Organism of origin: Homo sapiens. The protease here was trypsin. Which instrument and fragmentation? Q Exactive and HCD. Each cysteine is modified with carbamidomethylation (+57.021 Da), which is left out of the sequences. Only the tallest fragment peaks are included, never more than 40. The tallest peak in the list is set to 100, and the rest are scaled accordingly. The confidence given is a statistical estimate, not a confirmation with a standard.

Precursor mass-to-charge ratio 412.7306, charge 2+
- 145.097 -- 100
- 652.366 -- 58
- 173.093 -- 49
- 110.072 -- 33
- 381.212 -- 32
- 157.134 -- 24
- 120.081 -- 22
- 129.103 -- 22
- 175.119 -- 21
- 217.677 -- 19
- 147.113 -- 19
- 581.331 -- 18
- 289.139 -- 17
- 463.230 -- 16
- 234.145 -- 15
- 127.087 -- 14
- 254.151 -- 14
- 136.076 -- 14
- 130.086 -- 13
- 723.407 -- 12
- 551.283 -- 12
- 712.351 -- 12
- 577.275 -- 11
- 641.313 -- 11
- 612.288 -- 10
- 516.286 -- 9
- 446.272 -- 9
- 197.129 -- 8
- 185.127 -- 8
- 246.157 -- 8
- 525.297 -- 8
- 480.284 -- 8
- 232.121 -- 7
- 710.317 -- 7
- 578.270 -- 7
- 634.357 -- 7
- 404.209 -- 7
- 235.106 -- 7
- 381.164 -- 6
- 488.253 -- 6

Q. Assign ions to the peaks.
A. 145.097 (a2) | 652.366 (y6) | 173.093 (b2) | 381.212 (y3) | 120.081 (F immonium) | 129.103 (y1-H2O) | 147.113 (y1) | 581.331 (y5) | 234.145 (y2) | 130.086 (y1-NH3) | 723.407 (y7) | 480.284 (y4) | 634.357 (y6-H2O) | 235.106 (int FS)

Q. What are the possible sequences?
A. TAATVFSK
Reliability: firm

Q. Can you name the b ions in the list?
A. b2.

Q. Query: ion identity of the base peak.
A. The identity of the m/z 145.097 peak is a2: the first 2 residues (TA), charge 1+, minus CO.

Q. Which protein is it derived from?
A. Hyccin (HYCC1, Q9BYI3), residues 445 to 452.